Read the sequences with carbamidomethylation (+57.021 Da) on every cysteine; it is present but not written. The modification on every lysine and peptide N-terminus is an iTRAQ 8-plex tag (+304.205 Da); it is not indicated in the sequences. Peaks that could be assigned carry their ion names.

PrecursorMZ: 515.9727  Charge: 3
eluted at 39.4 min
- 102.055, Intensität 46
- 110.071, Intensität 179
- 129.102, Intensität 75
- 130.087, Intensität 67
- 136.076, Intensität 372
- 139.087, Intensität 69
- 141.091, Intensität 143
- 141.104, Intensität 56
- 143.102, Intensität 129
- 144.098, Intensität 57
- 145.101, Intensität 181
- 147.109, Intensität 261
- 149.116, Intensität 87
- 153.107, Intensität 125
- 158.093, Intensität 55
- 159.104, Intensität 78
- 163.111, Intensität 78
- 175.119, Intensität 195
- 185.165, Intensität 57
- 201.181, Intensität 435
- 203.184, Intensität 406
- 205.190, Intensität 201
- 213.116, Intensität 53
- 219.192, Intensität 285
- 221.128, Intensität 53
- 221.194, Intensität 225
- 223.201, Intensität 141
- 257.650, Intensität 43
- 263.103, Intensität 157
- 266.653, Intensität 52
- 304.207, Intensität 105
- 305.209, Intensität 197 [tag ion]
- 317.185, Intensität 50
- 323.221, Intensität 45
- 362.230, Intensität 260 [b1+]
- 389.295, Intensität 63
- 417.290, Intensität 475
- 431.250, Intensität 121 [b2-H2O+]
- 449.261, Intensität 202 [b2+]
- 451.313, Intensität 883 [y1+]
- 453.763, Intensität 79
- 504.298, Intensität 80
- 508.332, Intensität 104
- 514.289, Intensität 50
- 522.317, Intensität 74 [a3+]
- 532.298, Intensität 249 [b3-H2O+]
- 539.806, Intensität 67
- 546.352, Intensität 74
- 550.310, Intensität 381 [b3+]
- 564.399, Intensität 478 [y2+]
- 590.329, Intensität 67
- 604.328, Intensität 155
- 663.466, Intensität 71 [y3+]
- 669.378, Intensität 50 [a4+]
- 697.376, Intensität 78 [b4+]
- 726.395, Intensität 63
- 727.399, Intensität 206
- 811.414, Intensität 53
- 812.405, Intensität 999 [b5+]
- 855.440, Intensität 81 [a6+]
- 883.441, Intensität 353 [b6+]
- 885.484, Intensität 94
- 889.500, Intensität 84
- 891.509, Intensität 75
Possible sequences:
1. GSTFDAVLK	99%
Mods: only the fixed ones
Molecular formula: C56[13C]14H116N16[15N]2O20
Share of listed intensity explained: 41%
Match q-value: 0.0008
Precursor neutral mass: 1544.896 Da

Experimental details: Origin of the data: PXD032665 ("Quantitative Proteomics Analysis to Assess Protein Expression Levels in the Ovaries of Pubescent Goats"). The material is from Capra hircus. Conditions of this sample: strain: Anhui white goat; material: ovary; itraq mix: prepubertal and pubertal ovaries. The protease used was trypsin. Source instrument: Q Exactive HF.